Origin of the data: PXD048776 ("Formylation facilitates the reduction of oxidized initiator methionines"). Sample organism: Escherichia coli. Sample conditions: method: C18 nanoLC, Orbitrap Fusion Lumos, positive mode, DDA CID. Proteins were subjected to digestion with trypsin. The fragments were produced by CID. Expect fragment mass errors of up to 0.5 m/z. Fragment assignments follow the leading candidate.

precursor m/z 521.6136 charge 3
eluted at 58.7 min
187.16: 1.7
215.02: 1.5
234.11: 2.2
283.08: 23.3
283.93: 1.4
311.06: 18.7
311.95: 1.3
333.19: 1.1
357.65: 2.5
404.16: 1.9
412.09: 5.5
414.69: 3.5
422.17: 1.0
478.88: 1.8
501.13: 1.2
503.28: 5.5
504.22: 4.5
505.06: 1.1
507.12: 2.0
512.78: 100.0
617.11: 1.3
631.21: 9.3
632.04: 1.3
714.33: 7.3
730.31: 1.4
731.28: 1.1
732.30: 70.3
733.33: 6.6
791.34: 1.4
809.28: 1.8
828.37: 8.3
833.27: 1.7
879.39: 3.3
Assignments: -
Sequence: LIM[Oxidation]DQIILQM[Oxidation]GQK - high, 90%
Elemental formula: C67H119N17O21S2; Calculated monoisotopic mass: 1561.8208 Da; Error: -1.2 ppm; Backbone bonds with an ion: 0 of 12; Neutral mass: 1561.819 Da; Residues whose order the peaks leave open: L1-K13